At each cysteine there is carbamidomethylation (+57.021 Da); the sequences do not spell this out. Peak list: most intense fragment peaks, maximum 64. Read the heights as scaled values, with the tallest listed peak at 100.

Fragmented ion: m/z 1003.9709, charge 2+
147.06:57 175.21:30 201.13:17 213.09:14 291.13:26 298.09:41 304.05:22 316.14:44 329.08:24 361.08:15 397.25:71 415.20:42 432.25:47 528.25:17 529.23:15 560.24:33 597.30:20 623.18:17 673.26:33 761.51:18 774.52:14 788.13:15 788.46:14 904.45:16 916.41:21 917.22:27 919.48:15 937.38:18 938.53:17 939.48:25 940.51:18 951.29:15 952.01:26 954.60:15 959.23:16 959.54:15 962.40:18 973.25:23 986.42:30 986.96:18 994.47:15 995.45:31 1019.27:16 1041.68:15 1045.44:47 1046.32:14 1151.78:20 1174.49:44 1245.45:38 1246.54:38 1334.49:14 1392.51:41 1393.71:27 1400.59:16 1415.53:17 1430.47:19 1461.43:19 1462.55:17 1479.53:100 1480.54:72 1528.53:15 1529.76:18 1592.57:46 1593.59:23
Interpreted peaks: 175.21 y1 +R, 304.05 y2 +E, 432.25 y3 +Q, 560.24 y4 +Q, 673.26 y5 +L, 788.46 y6 +D, 916.41 y7 +Q, 1045.44 y8 +E, 1174.49 y9 +E, 1245.45 y10 +A, 623.18 y10^2, 1392.51 y11 +M(ox), 1479.53 y12 +S, 1592.57 y13 +L, 316.14 b3 +DVT, 415.20 b4 +V, 528.25 b5 +L, 962.40 b9, 1334.49 b12 +EQD, 298.09 b3-H2O, 397.25 b4-H2O, 597.30 b6-H2O, 1430.47 b13-NH3, 1046.32 y8 M+1, 1480.54 y12 M+1, 1593.59 y13 M+1
Candidate: DVTVLSM(ox)AEEQDLQQER, 0.99
Matched intensity: 55%
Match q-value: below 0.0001
Neutral mass: 2005.927 Da
Order not shown by the fragments: D1-T3

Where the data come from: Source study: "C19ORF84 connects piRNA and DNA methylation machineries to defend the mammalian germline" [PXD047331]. The sample derives from Mus musculus. Enzyme used for proteolysis: trypsin. Fragmentation: HCD; instrument: Orbitrap Fusion Lumos. Fragment masses are of low resolution, good to about 0.5 m/z.